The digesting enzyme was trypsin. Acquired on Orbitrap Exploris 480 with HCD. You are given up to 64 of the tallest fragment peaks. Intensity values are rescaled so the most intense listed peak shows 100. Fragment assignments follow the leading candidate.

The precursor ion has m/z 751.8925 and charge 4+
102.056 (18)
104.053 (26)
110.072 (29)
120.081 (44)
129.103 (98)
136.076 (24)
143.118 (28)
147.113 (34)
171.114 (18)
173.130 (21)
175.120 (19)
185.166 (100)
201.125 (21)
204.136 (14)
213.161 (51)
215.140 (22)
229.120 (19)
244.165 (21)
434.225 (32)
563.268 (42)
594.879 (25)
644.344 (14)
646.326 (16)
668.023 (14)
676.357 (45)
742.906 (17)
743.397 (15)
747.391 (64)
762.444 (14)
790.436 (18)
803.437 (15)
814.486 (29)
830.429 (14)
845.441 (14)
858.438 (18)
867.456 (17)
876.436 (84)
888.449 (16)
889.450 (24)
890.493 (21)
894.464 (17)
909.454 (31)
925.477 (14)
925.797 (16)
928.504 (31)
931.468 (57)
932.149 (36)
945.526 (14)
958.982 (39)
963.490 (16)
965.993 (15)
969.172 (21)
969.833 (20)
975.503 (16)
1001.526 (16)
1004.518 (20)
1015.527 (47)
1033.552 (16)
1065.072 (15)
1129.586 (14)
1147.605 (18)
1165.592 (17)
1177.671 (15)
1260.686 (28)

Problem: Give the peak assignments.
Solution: [(102.056, "imm. E"), (104.053, "imm. M"), (129.103, "y1-18"), (147.113, "y1"), (173.130, "int. SL-28"), (185.166, "a2"), (201.125, "int. SL"), (204.136, "y2"), (213.161, "b2"), (229.120, "int. LD"), (434.225, "y4"), (563.268, "y5"), (676.357, "y6"), (747.391, "y7"), (845.441, "y22^3+"), (867.456, "y15^2+"), (876.436, "y8"), (888.449, "y23^3+"), (894.464, "b15^2+"), (928.504, "b8"), (931.468, "y24^3+"), (958.982, "b16^2+"), (969.172, "y25^3+"), (975.503, "y9"), (1015.527, "b17^2+"), (1065.072, "b18^2+"), (1129.586, "b19^2+")]

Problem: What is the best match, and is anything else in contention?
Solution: VLEESLKELDDKKMEELVEALETEGK (prob. 99%)